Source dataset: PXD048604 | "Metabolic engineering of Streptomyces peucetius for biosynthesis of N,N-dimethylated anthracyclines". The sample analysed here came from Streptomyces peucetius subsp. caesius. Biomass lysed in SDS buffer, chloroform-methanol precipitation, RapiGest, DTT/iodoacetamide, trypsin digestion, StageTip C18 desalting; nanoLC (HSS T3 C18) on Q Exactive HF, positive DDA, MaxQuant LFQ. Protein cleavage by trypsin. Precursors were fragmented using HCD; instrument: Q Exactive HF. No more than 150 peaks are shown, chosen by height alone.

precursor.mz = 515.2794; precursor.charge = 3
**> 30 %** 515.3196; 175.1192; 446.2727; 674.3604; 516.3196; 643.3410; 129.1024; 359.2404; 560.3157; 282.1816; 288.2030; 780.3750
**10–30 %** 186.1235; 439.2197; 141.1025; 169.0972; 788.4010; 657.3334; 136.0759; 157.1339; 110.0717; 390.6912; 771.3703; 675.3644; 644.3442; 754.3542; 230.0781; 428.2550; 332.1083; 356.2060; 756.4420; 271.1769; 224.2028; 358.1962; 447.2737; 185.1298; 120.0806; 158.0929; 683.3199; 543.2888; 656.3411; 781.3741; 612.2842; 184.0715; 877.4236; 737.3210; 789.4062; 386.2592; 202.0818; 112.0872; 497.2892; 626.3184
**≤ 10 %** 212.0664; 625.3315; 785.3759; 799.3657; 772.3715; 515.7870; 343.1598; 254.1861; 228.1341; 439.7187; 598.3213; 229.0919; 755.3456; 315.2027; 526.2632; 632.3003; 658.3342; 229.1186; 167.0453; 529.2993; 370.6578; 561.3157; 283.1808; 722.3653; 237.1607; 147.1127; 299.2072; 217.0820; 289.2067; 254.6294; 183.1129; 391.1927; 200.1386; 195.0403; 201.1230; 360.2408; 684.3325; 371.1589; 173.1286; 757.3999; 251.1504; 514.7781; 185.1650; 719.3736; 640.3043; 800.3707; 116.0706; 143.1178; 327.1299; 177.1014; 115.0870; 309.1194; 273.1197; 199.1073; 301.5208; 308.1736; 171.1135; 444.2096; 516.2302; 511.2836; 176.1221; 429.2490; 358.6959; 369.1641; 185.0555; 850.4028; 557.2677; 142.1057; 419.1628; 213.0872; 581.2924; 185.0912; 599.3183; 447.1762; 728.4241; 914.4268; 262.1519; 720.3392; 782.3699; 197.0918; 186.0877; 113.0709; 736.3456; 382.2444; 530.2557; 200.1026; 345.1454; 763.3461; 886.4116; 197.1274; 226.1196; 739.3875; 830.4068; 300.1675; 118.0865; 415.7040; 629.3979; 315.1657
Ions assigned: 175.1192 -> y1 +R, 288.2030 -> y2 +L, 359.2404 -> y3 +A, 446.2727 -> y4 +S, 560.3157 -> y5 +N, 674.3604 -> y6 +N, 788.4010 -> y7 +N, 171.1135 -> b1 +[Carbamidomethyl]-L, 299.2072 -> b2 +K, 428.2550 -> b3 +E, 529.2993 -> b4 +T, 643.3410 -> b5 +N, 158.0929 -> y1-NH3, 271.1769 -> y2-NH3, 429.2490 -> y4-NH3, 543.2888 -> y5-NH3, 657.3334 -> y6-NH3, 771.3703 -> y7-NH3, 282.1816 -> b2-NH3, 141.1025 -> b2-H2O++, 511.2836 -> b4-H2O, 625.3315 -> b5-H2O, 626.3184 -> b5-NH3, 143.1178 -> a1, 157.1339 -> internal AL-CO, 184.0715 -> internal NS-H2O, 185.1298 -> internal AL, 200.1386 -> internal NL-CO, 202.0818 -> internal NS, 228.1341 -> internal NL, 229.0919 -> internal NN, 273.1197 -> internal NSA, 112.0872 -> imm. R-NH3, 176.1221 -> y1 isotope, 289.2067 -> y2 isotope, 360.2408 -> y3 isotope, 447.2737 -> y4 isotope, 561.3157 -> y5 isotope, 644.3442 -> b5 isotope, 658.3342 -> y6-NH3 isotope, 675.3644 -> y6 isotope, 772.3715 -> y7-NH3 isotope, 789.4062 -> y7 isotope
Matches:
1) [Carbamidomethyl]-LKETNLNNNSALR - strong
Mods: carbamidomethylation on the N-terminus | Monoisotopic mass: 1542.8114 Da | Precursor mass error: +3.2 ppm | Cleavages seen: 12 of 12 | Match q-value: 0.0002 | Species: Streptomyces peucetius | Order not fixed by the main ion series: none